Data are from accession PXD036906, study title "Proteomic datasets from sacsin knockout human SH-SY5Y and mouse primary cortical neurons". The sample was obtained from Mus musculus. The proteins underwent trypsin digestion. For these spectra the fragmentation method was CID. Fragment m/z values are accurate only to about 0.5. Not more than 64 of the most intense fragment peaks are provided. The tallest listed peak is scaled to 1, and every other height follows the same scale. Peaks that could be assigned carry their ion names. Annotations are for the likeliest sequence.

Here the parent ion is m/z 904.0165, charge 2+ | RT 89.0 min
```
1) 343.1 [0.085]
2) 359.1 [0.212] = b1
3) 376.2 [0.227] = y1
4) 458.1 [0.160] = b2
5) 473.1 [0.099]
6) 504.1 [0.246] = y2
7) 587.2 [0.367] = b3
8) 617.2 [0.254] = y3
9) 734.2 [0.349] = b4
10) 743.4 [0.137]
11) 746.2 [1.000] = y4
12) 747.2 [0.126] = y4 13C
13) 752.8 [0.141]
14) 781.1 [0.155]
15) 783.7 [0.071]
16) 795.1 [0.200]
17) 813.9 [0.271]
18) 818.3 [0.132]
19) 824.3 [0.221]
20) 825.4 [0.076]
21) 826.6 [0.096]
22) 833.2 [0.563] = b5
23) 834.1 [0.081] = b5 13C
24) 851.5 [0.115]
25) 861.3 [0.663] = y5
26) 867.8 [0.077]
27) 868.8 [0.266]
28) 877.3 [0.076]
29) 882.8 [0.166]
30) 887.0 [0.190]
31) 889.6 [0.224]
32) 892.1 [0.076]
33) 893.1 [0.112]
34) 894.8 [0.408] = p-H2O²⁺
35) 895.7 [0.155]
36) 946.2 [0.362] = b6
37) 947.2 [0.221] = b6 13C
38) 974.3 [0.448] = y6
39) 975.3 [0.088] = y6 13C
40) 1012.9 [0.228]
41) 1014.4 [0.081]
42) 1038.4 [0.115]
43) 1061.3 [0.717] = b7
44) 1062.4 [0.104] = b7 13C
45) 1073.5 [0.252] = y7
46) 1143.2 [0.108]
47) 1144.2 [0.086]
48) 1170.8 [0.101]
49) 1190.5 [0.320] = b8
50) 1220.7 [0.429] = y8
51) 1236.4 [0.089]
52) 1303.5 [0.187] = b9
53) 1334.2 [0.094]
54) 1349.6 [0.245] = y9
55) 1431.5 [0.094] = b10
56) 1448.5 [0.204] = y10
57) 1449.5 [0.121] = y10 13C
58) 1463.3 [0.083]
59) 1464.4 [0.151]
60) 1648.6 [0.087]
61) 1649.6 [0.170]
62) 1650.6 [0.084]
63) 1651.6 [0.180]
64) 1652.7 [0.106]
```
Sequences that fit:
1) [TMT6plex]-EVEFVLDEIQK[TMT6plex] (confidence 99%)
Molecular formula: C77[13C]8H137N15[15N]2O25
Monoisotopic mass: 1806.0181 Da
Precursor error: +0.2 ppm
Bond coverage: 10 of 10
Protein match: Attractin-like protein 1 (Atrnl1, Q6A051)
Protein's organism: Mus musculus
Observed mass: 1806.018 Da
Residues whose order the peaks leave open: none